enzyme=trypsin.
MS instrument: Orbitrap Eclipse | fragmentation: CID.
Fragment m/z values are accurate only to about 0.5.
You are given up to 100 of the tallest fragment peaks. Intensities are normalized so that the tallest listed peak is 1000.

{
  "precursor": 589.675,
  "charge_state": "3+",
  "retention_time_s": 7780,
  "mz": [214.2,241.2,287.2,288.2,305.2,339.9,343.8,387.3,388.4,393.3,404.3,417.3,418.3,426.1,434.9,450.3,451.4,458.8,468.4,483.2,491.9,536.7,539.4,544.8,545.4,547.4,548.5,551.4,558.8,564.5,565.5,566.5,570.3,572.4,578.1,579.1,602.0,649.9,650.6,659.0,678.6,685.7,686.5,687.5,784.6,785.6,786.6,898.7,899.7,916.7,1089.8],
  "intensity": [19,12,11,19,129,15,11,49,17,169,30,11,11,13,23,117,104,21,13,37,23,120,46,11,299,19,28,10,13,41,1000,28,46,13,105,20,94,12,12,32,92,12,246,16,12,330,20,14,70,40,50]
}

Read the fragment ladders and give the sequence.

Precursor m/z 589.675, charge 3+, neutral mass 1766.003 Da.

y series, read from the C-terminus, beginning at water plus a proton (19.018):
y1 451.4: +432.4 = K(+304.21)
y2 565.5: +114.1 = N
y3 678.6: +113.1 = L/I
MH+ exceeds the last y ion by 1088.4, corresponding to a stretch that the mass alone does not identify

b series from the N-terminal end, starting value H+ (1.007):
b2 539.4: +538.4 = maybe A + Y, or F + S, or H + P, or M(+15.99) + S, after taking off the terminal +304.21; order not shown
b3 686.5: +147.1 = F
b4 785.6: +99.1 = V
b5 899.7: +114.1 = N
b? 1089.8: +190.1 = a stretch that the mass alone does not identify
Interval from the last b ion to the full peptide (MH+ less H2O): 659.2 = a stretch that the mass alone does not identify

Partial sequence: [538.4]FVN[190.1]LNK[+304.2071]. Read L as L or I.

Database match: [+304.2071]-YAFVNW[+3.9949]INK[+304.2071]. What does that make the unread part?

538.4 = [+304.2071]-YA (calculated 538.308)
190.1 = W[+3.9949] (calculated 190.074)
Whole peptide: calculated 1766.001 Da, measured 1766.003.

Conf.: 90%
Peaks accounted for: 451.4 y1 +K[+304.2071]; 565.5 y2 +N; 678.6 y3 +I; 434.9 y4^2+ +W[+3.9949]; 491.9 y5^2+ +N; 539.4 b2 +[+304.2071]-YA; 686.5 b3 +F; 785.6 b4 +V; 393.3 b4^2+; 899.7 b5 +N; 450.3 b5^2+; 1089.8 b6 +W[+3.9949]; 545.4 b6^2+; 602.0 b7^2+ +I; 659.0 b8^2+ +N; 548.5 y2-NH3; 536.7 b6-H2O^2+; 566.5 y2 13C; 687.5 b3 13C; 786.6 b4 13C